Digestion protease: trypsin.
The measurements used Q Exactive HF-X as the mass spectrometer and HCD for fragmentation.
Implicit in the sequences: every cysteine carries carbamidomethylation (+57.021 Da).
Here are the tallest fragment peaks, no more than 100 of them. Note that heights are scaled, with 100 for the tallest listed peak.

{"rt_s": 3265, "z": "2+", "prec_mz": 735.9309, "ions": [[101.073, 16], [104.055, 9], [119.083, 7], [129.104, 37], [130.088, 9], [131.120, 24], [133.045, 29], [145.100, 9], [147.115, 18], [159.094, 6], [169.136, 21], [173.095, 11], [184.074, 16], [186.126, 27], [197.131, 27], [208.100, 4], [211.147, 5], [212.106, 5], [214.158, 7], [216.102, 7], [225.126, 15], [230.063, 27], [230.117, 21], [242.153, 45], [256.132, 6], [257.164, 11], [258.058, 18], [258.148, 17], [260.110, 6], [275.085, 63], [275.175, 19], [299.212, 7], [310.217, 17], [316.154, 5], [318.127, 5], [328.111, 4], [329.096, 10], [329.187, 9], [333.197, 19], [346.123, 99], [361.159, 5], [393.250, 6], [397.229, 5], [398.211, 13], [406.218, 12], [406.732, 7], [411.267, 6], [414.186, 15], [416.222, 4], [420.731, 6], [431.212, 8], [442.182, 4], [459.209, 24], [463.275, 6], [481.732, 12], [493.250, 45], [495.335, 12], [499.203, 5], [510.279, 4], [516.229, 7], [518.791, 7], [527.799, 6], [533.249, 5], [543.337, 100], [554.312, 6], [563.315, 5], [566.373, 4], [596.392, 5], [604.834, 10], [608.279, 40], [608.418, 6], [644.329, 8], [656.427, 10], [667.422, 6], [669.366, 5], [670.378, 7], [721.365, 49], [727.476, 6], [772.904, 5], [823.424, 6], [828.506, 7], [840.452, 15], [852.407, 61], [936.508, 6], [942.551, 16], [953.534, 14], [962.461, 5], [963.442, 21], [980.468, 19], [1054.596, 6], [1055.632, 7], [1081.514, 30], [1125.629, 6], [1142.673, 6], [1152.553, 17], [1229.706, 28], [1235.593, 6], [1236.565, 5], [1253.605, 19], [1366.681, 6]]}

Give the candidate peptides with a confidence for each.
IQSSINTAIPLWK
Conf.: 99%

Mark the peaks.
101.073 imm Q
129.104 y1-H2O
130.088 y1-NH3
147.115 y1
159.094 imm W
214.158 a2
225.126 b2-NH3
242.153 b2
329.187 b3
333.197 y2
397.229 int(PLW)
398.211 b4-H2O
416.222 b4
543.337 y4
656.427 y5
670.378 y12-H2O++
828.506 y7
942.551 y8
1055.632 y9
1142.673 y10
1229.706 y11

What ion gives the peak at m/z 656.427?
mz=656.427; ion=y5; description=the last 5 residues (IPLWK), charge 1+